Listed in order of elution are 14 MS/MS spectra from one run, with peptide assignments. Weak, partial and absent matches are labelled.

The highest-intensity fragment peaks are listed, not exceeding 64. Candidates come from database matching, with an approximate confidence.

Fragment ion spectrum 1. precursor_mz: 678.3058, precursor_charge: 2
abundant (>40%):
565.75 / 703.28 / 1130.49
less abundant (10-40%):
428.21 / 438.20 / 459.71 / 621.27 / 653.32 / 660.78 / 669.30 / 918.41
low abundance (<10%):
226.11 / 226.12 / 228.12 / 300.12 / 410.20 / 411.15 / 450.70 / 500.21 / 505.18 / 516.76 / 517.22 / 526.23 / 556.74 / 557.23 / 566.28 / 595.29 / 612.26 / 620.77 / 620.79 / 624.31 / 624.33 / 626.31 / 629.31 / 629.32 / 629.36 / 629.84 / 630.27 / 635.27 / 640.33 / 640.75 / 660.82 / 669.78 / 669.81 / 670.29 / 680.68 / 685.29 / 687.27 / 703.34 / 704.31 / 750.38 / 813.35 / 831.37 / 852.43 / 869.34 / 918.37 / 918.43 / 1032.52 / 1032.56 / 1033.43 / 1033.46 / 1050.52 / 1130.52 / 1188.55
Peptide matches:
  PQPDSKPTY[+79.9663]SR (0.98)
Source protein: Bromodomain adjacent to zinc finger domain protein 1A (BAZ1A, Q9NRL2); Residues whose order the peaks leave open: P1-Q2, Y9-R11
Ions assigned: [(226.12, "b2"), (300.12, "PDS internal"), (410.20, "a4"), (428.21, "PDSK internal"), (438.20, "b4"), (450.70, "y7-H2O(2+)"), (459.71, "y7(2+)"), (505.18, "y3"), (517.22, "y8(2+)"), (556.74, "y9-H2O(2+)"), (557.23, "y9-NH3(2+)"), (565.75, "y9(2+)"), (620.77, "y10-H2O(2+)"), (621.27, "y10-NH3(2+)"), (626.31, "PDSKPT internal"), (629.31, "precursor-H3PO4(2+)"), (653.32, "b6"), (669.30, "precursor-H2O(2+)"), (703.28, "y5"), (750.38, "b7"), (831.37, "y6"), (918.41, "y7"), (1033.43, "y8"), (1130.49, "y9")]

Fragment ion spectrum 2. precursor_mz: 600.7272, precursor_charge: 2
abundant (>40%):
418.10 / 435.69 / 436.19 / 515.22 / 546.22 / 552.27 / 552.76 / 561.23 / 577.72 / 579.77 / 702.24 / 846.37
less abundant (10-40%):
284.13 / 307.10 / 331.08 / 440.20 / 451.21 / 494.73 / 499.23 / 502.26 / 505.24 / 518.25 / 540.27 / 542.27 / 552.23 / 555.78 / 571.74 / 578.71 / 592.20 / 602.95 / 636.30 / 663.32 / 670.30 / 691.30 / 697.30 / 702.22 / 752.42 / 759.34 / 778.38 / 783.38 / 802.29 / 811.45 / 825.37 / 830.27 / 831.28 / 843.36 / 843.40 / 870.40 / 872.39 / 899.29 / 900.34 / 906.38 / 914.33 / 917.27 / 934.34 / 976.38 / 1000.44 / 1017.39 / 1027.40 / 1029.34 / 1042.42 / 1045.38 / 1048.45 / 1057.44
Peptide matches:
  SY[+79.9663]SFHQSQH (0.25)
  S[+79.9663]YSFHQSQH (0.05)
  something else (0.70)
These differ only in where the modification sits.
Ions assigned, assuming the first: [(284.13, "y2"), (418.10, "b3"), (435.69, "y7(2+)"), (436.19, "y7(2+) M+1"), (499.23, "y4"), (702.22, "b5"), (802.29, "a6"), (830.27, "b6"), (870.40, "y7"), (899.29, "b7-H2O"), (1045.38, "b8")]

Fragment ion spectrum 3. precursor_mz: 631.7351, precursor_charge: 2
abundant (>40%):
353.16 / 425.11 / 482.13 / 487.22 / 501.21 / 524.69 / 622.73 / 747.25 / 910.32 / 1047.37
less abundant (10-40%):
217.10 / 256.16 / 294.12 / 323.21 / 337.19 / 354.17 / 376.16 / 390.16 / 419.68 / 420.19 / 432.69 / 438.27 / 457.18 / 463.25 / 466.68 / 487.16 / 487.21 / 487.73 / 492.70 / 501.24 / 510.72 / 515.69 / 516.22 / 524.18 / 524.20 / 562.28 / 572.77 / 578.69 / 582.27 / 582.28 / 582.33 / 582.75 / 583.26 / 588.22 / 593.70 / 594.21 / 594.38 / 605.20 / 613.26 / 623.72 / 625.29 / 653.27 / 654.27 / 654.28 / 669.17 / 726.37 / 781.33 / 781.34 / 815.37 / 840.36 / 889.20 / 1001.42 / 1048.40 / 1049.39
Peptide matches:
  SQHYHQGYY[+79.9663] (0.99)
Source protein: Heterogeneous nuclear ribonucleoprotein U (HNRNPU, Q00839); Termini: one end was not made by the enzyme; Residues whose order the peaks leave open: none
Ions assigned: [(353.16, "b3"), (419.68, "b7(2+)"), (425.11, "y2"), (482.13, "y3"), (492.70, "b8-NH3(2+)"), (501.21, "b8(2+)"), (516.22, "b4"), (524.18, "y7(2+)"), (582.75, "precursor-H3PO4(2+)"), (588.22, "y8(2+)"), (622.73, "precursor-H2O(2+)"), (625.29, "a5"), (653.27, "b5"), (747.25, "y5"), (781.34, "b6"), (910.32, "y6"), (1001.42, "b8"), (1047.37, "y7")]

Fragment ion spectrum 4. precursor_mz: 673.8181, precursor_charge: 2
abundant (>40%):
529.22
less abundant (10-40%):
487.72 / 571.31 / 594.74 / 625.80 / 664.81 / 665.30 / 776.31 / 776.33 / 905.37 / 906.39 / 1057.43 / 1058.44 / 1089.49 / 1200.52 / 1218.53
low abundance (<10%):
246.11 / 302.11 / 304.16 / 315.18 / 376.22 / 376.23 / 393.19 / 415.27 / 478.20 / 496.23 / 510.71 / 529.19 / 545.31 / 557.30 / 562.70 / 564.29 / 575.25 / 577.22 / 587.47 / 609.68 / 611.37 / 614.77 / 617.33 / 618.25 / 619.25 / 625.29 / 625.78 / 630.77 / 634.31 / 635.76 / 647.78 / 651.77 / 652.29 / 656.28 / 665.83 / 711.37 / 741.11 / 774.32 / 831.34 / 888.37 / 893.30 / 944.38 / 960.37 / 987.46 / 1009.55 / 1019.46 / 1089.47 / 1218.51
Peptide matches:
  KEAIEGTY[+79.9663]IDK (0.99)
Source protein: Small ribosomal subunit protein uS17 (RPS11, P62280); Termini: one end was not made by the enzyme; Residues whose order the peaks leave open: A3-I4, G6-T7, Y8-D10
Ions assigned: [(478.20, "b8-NH3(2+)"), (571.31, "b5"), (618.25, "y4"), (664.81, "precursor-H2O(2+)"), (665.30, "precursor-NH3(2+)"), (711.37, "b7-H2O"), (776.33, "y6"), (905.37, "y7"), (1089.49, "y9"), (1200.52, "b10"), (1218.53, "y10")]

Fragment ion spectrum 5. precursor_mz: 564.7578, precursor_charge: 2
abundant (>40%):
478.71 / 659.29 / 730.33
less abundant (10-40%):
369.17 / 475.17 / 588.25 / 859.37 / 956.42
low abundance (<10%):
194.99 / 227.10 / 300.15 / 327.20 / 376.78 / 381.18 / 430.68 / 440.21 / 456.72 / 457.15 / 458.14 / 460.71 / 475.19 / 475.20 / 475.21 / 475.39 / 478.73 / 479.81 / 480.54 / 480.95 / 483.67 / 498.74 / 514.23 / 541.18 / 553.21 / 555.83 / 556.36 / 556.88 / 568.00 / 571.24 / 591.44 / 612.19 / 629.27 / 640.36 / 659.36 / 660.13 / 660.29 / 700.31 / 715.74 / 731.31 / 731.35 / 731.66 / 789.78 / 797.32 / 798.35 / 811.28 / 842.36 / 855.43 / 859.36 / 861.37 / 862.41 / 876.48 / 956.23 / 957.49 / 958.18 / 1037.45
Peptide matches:
  TAPEAALY[+79.9663]GR (0.99)
Termini: one end was not made by the enzyme; Residues whose order the peaks leave open: Y8-R10
Ions assigned: [(369.17, "APEA internal"), (381.18, "b4-H2O"), (458.14, "y3-NH3"), (475.17, "y3"), (478.71, "y8(2+)"), (514.23, "y9(2+)"), (588.25, "y4"), (659.29, "y5"), (730.33, "y6"), (859.37, "y7"), (956.42, "y8")]

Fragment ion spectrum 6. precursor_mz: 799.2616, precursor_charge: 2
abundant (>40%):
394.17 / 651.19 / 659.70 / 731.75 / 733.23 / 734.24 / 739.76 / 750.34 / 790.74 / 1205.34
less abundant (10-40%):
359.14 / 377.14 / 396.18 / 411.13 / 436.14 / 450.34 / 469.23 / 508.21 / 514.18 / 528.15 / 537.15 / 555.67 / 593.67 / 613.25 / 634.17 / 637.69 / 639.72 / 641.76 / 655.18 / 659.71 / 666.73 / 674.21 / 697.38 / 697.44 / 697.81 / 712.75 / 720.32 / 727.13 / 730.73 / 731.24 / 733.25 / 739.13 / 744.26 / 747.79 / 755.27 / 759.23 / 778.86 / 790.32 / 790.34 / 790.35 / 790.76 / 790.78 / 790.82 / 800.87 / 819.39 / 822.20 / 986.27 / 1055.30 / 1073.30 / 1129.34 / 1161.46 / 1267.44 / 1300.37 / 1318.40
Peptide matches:
  GGHM[+15.9949]DDGGY[+79.9663]SMNFN (0.50)
  something else (0.50)
Ions assigned: [(377.14, "y3-NH3"), (394.17, "y3"), (528.15, "b10-H2O(2+)"), (537.15, "b10(2+)"), (593.67, "b11-H2O(2+)"), (651.19, "b12-NH3(2+)"), (659.70, "b12(2+)"), (733.23, "b13(2+)"), (790.74, "precursor-NH3(2+)"), (986.27, "b9"), (1055.30, "b10-H2O"), (1073.30, "b10"), (1300.37, "b12-H2O"), (1318.40, "b12")]

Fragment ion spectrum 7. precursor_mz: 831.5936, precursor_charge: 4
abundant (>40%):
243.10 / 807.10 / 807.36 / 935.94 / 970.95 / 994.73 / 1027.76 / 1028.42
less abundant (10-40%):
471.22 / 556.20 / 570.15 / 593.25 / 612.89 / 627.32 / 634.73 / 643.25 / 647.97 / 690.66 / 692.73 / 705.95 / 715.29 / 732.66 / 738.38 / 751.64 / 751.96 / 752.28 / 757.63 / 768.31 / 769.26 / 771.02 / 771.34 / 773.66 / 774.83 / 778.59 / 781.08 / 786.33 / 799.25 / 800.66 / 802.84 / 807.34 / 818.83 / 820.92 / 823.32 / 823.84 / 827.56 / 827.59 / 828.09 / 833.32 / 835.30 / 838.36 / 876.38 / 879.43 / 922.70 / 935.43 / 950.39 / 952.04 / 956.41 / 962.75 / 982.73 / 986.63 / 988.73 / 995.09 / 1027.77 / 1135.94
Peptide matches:
  NQVEEDAEDS[+79.9663]GEADDEEKPEIHKPGQNSF (0.90)
Source protein: WD repeat and HMG-box DNA-binding protein 1 (WDHD1, O75717); Termini: one end was not made by the enzyme; Residues whose order the peaks leave open: N1-Q2, E5-D6, E8-G11, D14-K18, P19-F29
Ions assigned: [(243.10, "b2"), (471.22, "b4"), (627.32, "y11(2+)"), (690.66, "y18(3+)"), (715.29, "b6"), (768.31, "b7-H2O"), (786.33, "b7"), (807.10, "precursor-H3PO4(4+)"), (807.36, "precursor-H3PO4(4+) M+1"), (935.43, "y16(2+)"), (970.95, "y17(2+)"), (994.73, "y26(3+)"), (1027.76, "y27(3+)")]

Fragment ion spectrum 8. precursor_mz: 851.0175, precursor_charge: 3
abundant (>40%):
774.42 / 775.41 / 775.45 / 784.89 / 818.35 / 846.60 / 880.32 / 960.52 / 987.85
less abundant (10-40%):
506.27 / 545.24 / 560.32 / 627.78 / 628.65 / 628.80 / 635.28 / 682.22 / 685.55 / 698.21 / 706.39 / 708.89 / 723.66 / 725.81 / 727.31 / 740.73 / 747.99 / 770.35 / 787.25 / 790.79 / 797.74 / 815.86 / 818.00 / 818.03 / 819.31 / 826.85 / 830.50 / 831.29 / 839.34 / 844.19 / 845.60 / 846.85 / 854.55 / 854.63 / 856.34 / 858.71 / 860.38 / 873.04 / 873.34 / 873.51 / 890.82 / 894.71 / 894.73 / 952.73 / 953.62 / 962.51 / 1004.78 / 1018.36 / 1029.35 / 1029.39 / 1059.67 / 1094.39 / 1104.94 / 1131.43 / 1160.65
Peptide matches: no reliable match

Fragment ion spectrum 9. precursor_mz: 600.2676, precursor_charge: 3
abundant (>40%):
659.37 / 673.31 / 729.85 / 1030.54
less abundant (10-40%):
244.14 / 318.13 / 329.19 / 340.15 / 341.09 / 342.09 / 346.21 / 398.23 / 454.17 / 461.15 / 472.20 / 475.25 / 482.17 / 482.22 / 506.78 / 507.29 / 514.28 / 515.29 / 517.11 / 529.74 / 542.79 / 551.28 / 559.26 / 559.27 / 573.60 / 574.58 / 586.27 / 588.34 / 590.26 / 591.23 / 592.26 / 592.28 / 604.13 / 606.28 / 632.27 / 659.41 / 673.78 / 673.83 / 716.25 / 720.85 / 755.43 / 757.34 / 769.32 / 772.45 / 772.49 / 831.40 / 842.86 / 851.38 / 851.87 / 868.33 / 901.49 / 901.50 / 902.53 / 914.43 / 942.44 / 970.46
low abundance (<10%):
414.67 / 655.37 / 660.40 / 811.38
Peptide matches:
  PY[+79.9663]LPMGEASRPEESR (0.85)
  something else (0.15)
Source protein: ARF GTPase-activating protein GIT2 (GIT2, Q14161); Residues whose order the peaks leave open: P4-M5, G6-E7, A8-E13, S14-R15
Ions assigned: [(244.14, "y2-H2O"), (341.09, "b2"), (454.17, "b3"), (559.26, "y10(2+)"), (673.31, "y12(2+)"), (720.85, "y13-H2O(2+)"), (729.85, "y13(2+)"), (769.32, "b13(2+)"), (842.86, "y14-NH3(2+)"), (851.38, "y14(2+)"), (868.33, "b7"), (914.43, "y8-NH3")]

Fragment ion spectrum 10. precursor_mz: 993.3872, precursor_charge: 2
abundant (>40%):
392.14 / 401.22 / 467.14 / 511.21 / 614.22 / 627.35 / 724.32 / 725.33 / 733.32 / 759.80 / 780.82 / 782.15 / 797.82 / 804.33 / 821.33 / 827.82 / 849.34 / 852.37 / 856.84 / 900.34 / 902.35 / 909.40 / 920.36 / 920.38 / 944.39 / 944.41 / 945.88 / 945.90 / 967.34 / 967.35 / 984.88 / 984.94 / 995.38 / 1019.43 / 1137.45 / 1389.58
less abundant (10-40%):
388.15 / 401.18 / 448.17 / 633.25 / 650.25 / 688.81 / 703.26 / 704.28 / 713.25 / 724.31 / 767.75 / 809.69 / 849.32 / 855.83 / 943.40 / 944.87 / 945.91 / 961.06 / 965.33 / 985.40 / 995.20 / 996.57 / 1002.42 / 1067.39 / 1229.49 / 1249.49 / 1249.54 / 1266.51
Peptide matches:
  FEDEEAQAVY[+79.9663]WHSSAH (0.80)
  something else (0.20)
Ions assigned: [(392.14, "b3"), (401.18, "y4"), (633.25, "y10(2+)"), (703.26, "b6-H2O"), (724.32, "y6"), (797.82, "y13(2+)"), (821.33, "a7"), (827.82, "b13-H2O(2+)"), (849.32, "b7"), (902.35, "b8-H2O"), (920.36, "b8"), (944.41, "precursor-H3PO4(2+)"), (967.35, "y7"), (984.88, "precursor-NH3(2+)"), (1002.42, "b9-NH3"), (1019.43, "b9"), (1137.45, "y9")]

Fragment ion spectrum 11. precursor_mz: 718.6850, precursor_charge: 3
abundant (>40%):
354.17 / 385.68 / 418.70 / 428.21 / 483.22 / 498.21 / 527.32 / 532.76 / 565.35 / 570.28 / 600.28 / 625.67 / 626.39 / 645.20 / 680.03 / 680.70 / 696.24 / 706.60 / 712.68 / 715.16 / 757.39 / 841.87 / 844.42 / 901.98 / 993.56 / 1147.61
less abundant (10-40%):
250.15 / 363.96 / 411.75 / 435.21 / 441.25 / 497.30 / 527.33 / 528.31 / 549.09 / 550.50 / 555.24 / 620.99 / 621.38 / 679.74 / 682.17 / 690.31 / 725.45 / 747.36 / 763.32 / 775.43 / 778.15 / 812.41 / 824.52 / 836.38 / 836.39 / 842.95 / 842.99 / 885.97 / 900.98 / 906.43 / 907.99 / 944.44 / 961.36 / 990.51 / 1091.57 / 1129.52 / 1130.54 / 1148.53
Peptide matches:
  PQQPQQEEVTS[+79.9663]PVVPPSVK (0.80)
  PQQPQQEEVT[+79.9663]SPVVPPSVK (0.10)
These differ only in where the modification sits.
Source protein: Nuclear receptor-binding protein (NRBP1, Q9UHY1)
Ions assigned, assuming the first: [(354.17, "b3"), (411.75, "y8(2+)"), (527.32, "y5"), (626.39, "y6"), (690.31, "b6-NH3"), (712.68, "precursor-H2O(3+)"), (725.45, "y7"), (836.39, "b7"), (1148.53, "b10-NH3")]

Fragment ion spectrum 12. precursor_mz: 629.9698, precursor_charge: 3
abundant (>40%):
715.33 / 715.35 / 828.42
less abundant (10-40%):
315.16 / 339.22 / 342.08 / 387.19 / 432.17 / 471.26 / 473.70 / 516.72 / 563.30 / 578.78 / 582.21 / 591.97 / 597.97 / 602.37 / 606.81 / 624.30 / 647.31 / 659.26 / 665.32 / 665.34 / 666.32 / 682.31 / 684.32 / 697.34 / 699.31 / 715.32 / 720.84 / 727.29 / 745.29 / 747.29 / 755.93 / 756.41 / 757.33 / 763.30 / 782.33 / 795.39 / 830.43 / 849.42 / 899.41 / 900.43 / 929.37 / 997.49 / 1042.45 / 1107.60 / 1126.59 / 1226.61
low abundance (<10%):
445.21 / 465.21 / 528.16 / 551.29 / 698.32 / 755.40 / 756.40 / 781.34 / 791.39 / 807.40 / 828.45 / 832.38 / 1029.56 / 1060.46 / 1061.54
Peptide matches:
  PNS[+79.9663]PSISPSILSNTEHK (0.70)
  PNSPS[+79.9663]ISPSILSNTEHK (0.15)
These differ only in where the modification sits.
Source protein: Ataxin-2 (ATXN2, Q99700)
Ions assigned, assuming the first: [(432.17, "SNTE internal"), (465.21, "b5-H3PO4"), (471.26, "y8(2+)"), (563.30, "y10(2+)"), (606.81, "y11(2+)"), (665.32, "b7-H3PO4"), (697.34, "y6-H2O"), (698.32, "y6-NH3"), (715.33, "y6"), (745.29, "b7-H2O"), (755.40, "y14(2+)"), (763.30, "b7"), (828.42, "y7"), (849.42, "b9-H3PO4"), (929.37, "b9-H2O"), (1042.45, "b10-H2O"), (1060.46, "b10")]

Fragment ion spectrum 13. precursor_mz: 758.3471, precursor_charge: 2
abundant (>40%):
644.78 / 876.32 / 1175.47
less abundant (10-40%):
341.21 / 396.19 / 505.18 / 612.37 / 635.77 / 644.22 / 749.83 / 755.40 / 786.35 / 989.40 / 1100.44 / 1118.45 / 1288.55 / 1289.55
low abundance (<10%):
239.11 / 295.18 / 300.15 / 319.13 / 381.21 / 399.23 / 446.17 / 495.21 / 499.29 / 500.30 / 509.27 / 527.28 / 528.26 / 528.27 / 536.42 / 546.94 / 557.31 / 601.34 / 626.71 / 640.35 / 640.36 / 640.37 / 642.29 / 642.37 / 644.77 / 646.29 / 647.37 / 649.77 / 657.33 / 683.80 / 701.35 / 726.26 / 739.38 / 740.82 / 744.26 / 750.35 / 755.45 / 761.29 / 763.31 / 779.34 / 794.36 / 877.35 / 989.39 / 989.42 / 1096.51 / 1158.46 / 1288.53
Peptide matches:
  NLLGEIDQQY[+79.9663]SR (0.99)
Source protein: Signal transducer and activator of transcription 3 (STAT3, P40763); Termini: one end was not made by the enzyme; Residues whose order the peaks leave open: N1-L2, Y10-R12
Ions assigned: [(341.21, "b3"), (495.21, "y7(2+)"), (505.18, "y3"), (509.27, "b5-H2O"), (527.28, "b5"), (612.37, "a6"), (635.77, "y10-H2O(2+)"), (640.36, "b6"), (644.78, "y10(2+)"), (744.26, "y5-NH3"), (749.83, "precursor-NH3(2+)"), (755.40, "b7"), (761.29, "y5"), (876.32, "y6"), (989.40, "y7"), (1100.44, "y8-H2O"), (1118.45, "y8"), (1158.46, "y9-NH3"), (1175.47, "y9"), (1288.55, "y10"), (1289.55, "y10 M+1")]

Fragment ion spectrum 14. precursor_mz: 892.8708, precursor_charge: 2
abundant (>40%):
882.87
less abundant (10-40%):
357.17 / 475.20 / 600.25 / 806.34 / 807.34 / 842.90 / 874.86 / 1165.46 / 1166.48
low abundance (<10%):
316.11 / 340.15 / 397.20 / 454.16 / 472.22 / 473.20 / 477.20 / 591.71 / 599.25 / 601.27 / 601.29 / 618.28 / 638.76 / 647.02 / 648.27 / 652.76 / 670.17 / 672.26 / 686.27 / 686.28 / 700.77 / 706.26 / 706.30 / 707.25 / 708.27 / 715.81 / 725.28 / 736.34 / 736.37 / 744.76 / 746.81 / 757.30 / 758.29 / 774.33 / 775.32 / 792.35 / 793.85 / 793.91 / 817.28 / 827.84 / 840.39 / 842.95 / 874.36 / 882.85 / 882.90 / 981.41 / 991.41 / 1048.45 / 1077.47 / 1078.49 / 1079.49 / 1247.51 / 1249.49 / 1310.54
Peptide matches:
  C[+57.0215]SNLC[+57.0215]TEIVEY[+79.9663]TSK at M+1 (0.50)
  C[+57.0215]SNLC[+57.0215]TEIVEYTS[+79.9663]K at M+1 (0.05)
  something else (0.45)
These differ only in where the modification sits.
Ions assigned, assuming the first: [(475.20, "b4"), (707.25, "y5"), (806.34, "y6"), (807.34, "y6 M+1"), (1048.45, "y8"), (1077.47, "b9")]

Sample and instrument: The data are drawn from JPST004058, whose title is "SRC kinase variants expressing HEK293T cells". Biological source: Homo sapiens. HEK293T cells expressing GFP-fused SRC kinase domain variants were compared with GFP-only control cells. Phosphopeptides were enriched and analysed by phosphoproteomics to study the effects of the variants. Recorded for this sample: strain: HEK293T; material: cell lysate; extract: TiO2 phosphopeptide enrichment. Peptides were produced with trypsin as the protease.